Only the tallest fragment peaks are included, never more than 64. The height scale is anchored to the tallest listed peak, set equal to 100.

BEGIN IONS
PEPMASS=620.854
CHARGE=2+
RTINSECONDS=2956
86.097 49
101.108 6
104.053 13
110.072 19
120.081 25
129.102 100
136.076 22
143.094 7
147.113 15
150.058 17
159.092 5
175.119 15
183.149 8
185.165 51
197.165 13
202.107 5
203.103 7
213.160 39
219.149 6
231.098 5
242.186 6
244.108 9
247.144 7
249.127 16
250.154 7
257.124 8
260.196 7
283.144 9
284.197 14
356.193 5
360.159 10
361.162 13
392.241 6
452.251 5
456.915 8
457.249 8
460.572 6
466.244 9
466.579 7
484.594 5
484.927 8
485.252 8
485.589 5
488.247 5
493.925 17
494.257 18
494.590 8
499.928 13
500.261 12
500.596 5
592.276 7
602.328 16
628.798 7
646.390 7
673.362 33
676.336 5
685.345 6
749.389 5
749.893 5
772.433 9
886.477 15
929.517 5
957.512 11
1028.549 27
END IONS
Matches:
#1 LVAANVAGQLER - almost certain, 99%
PTMs: none
Formula: C53H93N17O17
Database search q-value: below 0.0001
Order not shown by the fragments: L1-V2, G8-E11
Explained peaks: immonium L/I = 86.097, y1 = 175.119, a2 = 185.165, b2 = 213.160, AAN internal = 257.124, b3 = 284.197, VAAN internal = 356.193, b5-NH3 = 452.251, y5 = 602.328, y6 = 673.362, y7 = 772.433, y8 = 886.477, y9 = 957.512, y10 = 1028.549

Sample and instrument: Protease used: trypsin. Fragmentation by HCD; spectra measured on Q Exactive HF-X.